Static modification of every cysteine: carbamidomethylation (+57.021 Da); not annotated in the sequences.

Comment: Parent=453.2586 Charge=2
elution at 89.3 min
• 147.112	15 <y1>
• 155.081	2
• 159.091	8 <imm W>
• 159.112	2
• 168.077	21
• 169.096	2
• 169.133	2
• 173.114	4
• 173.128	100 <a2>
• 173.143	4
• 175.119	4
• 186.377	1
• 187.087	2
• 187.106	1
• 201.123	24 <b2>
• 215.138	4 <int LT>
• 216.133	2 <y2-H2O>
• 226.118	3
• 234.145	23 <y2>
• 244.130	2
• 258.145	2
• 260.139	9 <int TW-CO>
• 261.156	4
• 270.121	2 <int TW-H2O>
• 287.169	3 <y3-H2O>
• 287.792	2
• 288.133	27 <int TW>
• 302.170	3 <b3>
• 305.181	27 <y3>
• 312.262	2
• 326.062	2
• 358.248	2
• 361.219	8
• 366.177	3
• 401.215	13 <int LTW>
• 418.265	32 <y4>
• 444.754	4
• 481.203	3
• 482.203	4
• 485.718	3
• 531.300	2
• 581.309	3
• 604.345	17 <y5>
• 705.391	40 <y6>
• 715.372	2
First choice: SLTWLASK [99%]
Modified residues: none
Elemental formula: C42H68N10O12
Theoretical neutral mass: 904.5018 Da
Precursor mass error: +0.9 ppm
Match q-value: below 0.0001
From protein: Uncharacterized protein (B9G79_09345, A0A1Z3N8H1)
Organism: Bdellovibrio bacteriovorus
Measured neutral mass: 904.503 Da

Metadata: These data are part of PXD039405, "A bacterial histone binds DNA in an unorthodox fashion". Conditions of this sample: organism: Bdellovibrio bacteriovorus; material: cells; extract: whole cell extract; method: Q Exactive, HCD, 120 min gradient. The peptides result from digestion with trypsin. The fragments were produced by HCD.